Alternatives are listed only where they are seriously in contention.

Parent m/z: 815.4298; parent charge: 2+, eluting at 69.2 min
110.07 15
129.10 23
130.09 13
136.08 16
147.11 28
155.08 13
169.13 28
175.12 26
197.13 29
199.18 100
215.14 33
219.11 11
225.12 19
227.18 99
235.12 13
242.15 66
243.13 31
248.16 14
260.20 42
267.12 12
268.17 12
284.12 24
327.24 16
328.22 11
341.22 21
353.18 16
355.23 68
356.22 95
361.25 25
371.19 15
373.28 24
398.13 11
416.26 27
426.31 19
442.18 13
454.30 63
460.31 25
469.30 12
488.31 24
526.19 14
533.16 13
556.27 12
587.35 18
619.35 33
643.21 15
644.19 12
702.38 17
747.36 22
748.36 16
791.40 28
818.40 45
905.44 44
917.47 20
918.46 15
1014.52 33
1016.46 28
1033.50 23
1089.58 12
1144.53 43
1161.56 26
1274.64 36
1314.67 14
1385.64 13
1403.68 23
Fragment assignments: 129.10 is y1-H2O | 130.09 is y1-NH3 | 147.11 is y1 | 199.18 is a2 | 215.14 is int LE-CO | 225.12 is int LE-H2O | 227.18 is b2 | 242.15 is int LQ | 243.13 is int LE | 260.20 is y2 | 328.22 is a3 | 353.18 is int ELQ-H2O | 356.22 is b3 | 371.19 is int ELQ | 373.28 is y3 | 469.30 is b4 | 488.31 is y4 | 619.35 is y5 | 791.40 is y7 | 905.44 is y8 | 1033.50 is y9 | 1144.53 is y10-NH3 | 1161.56 is y10 | 1274.64 is y11 | 1403.68 is y12
Best hit: ILELQQNGDMDILK - confident, 99%
PTMs: none
Precursor mass error: +0.4 ppm
Explained intensity: 53%
Bond coverage: 11 of 13
Neutral mass: 1628.845 Da
Order not fixed by the main ion series: G8-D9

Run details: The sample comes from Homo sapiens. The sample: clinical group: histologically normal; time: adult; material: retina; extract: basic reversed-phase peptide fractionation; method: basic reversed-phase fractionation, LTQ Orbitrap Elite; fraction: 16. The enzyme used for digestion was trypsin. Method used for fragmentation: HCD.